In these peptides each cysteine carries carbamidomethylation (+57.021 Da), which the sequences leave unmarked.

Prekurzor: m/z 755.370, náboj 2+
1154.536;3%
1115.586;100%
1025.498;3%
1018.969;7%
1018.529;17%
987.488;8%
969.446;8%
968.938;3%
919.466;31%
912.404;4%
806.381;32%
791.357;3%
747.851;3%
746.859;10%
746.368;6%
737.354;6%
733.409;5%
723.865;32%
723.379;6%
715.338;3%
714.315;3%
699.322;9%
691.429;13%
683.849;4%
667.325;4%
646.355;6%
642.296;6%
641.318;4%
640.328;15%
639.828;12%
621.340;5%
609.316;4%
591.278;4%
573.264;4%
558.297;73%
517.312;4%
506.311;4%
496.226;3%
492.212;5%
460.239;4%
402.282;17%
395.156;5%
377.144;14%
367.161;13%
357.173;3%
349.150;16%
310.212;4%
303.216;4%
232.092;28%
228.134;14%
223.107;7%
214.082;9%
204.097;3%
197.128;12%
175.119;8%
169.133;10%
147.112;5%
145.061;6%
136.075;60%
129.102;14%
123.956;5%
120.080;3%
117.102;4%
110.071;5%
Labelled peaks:
y1 147.112
y2 303.216
y3 402.282
y4 517.312
y5 646.355
y6 806.381
y7 919.466
y7++ 460.239
y8 1018.529
y9 1115.586
y9++ 558.297
y10++ 639.828
b2 145.061
b3 232.092
b4 395.156
b5 492.212
b6 591.278
y1-H2O 129.102
b3-H2O 214.082
b4-H2O 377.144
b6-H2O 573.264
a3 204.097
a4 367.161
parent-H2O++ 746.368
parent-NH3++ 746.859
PV-CO internal 169.133
PV internal 197.128
PVI internal 310.212
PVICED internal 714.315
imm Y 136.075
y10++ M+1 640.328
Proposed peptide: SGSYPVICEDVRK (99%)
Monoisotopic mass: 1508.7293 Da; Intensity explained: 71%; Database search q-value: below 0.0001; Order taken from the database: S1-G2

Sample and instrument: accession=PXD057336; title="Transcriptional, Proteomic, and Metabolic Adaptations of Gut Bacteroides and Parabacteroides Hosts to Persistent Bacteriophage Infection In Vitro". Enzymatic digestion was performed using trypsin. The instrument was Orbitrap Exploris 480, and the fragmentation method was HCD.